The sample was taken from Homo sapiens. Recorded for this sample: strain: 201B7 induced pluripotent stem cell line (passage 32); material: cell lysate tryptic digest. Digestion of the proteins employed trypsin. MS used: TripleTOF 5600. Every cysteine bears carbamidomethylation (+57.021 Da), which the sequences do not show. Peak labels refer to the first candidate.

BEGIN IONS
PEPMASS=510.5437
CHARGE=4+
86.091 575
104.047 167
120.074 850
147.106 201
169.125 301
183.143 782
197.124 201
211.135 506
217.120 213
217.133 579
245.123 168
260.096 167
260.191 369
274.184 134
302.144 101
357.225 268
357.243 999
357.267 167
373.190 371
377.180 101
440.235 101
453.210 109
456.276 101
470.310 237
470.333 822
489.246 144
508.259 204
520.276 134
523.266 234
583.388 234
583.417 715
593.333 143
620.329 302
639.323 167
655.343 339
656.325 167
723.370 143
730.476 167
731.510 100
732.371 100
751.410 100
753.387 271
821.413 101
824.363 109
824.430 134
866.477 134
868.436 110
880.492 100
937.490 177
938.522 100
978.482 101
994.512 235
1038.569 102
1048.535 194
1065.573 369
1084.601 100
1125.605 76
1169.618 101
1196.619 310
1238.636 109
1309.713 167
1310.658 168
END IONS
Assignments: y2 +IK at 260.191, y3 +P at 357.243, y4 +L at 470.333, y5 +L at 583.417, y6 +F at 730.476, b3 +LMQ at 373.190, b11 at 1238.636, b12 +A at 1309.713, b12^2+ at 655.343, y6-NH3^2+ at 357.225, b9-NH3 at 994.512, b17-NH3^2+ at 938.522, a2 at 217.133
Suggested sequence: LMQITSLHSLNAFLLPIK - very likely, 90%
Modifications: none
Monoisotopic mass: 2038.1649 Da
Explained intensity: 34%
Bond coverage: 7 of 17
From protein: GMP synthase [glutamine-hydrolyzing] (GMPS, P49915)
Species: Homo sapiens
Observed mass: 2038.146 Da